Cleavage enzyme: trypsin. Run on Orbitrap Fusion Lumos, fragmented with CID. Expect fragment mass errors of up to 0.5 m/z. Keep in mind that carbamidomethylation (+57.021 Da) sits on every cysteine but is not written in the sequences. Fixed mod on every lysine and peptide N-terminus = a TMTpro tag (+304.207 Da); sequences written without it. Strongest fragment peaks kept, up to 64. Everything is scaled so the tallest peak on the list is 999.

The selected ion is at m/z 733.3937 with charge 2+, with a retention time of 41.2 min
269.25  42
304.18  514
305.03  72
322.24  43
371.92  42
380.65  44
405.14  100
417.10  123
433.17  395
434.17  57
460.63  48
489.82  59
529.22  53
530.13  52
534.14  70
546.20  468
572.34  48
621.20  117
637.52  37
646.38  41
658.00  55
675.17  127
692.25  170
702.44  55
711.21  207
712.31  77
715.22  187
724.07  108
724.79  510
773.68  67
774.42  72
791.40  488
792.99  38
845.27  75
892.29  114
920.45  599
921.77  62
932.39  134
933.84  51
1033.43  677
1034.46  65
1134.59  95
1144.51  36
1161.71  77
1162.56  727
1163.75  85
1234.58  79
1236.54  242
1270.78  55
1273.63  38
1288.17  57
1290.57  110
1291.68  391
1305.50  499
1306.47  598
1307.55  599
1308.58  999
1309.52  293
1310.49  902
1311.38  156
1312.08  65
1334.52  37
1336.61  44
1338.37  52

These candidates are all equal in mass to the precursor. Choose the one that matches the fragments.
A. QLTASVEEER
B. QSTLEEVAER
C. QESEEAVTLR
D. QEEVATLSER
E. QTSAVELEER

Answer: E, QTSAVELEER. b and y ions matched in the spectrum: 8 for A, 7 for B, 3 for C, 5 for D and 15 for E.

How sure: 99%
Annotated peaks: 304.18 y2 +ER; 546.20 y4 +LE; 675.17 y5 +E; 845.27 y7 +AV; 932.39 y8 +S; 1033.43 y9 +T; 534.14 b2 +QT; 621.20 b3 +S; 692.25 b4 +A; 791.40 b5 +V; 920.45 b6 +E; 1162.56 b8 +LE; 1291.68 b9 +E; 529.22 y4-NH3; 1144.51 b8-H2O; 1273.63 b9-H2O; 405.14 a1; 1134.59 a8; 433.17 y3 or b1; 724.79 parent-H2O++; 1034.46 y9 isotope; 1163.75 b8 isotope